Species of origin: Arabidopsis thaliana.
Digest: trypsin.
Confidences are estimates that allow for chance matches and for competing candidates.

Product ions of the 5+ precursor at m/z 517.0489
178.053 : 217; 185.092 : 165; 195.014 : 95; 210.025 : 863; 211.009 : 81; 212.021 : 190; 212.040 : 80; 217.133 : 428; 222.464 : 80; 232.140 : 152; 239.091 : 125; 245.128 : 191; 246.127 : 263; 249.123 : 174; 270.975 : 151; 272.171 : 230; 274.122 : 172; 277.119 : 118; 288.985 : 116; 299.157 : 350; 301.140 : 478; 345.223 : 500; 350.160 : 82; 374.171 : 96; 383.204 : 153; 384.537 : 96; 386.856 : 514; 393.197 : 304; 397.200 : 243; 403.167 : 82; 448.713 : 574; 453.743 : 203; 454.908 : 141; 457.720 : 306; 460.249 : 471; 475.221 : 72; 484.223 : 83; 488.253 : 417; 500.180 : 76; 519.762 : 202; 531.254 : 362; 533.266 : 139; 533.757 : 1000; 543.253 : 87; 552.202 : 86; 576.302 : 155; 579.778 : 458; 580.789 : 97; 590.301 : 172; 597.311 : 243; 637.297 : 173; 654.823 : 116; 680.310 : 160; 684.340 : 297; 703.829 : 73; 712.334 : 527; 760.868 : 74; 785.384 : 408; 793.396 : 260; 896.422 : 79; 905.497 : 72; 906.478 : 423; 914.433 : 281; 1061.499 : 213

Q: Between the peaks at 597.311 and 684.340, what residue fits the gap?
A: The step is 87.029; serine (S) has residue mass 87.032 and matches it.

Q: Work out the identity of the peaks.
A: y2 +GR = 232.140, y3 +L = 345.223, y4 +D = 460.249, y5 +H = 597.311, y5^2+ = 299.157, y6 +S = 684.340, y7 +T = 785.384, y7^2+ = 393.197, y8 +E = 914.433, y8^2+ = 457.720, y9 +F = 1061.499, y9^2+ = 531.254, y10^2+ +P = 579.778, y10^3+ = 386.856, y11^2+ +D = 637.297, b5 = 543.253, b6 +H = 680.310, b7 +L = 793.396, b7^2+ = 397.200, b8 +I = 906.478, b8^2+ = 453.743, b9^2+ +C[Carbamidomethyl] = 533.757, b10^2+ +I = 590.301, b11^2+ +E = 654.823, b12^2+ +D = 712.334, b12^3+ = 475.221, b13^2+ +P = 760.868, y8-H2O = 896.422, y8-H2O^2+ = 448.713, b12-NH3^2+ = 703.829, int. PF-CO = 217.133, int. PF = 245.128, int. IC[Carbamidomethyl]-CO = 246.127, int. FE-CO = 249.123, int. IC[Carbamidomethyl] = 274.122, int. FE = 277.119, int. PFE = 374.171, int. C[Carbamidomethyl]IE = 403.167

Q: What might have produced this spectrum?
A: VGN[Deamidated]DRHLIC[Carbamidomethyl]IEDPFETSHDLGR (confidence 90%)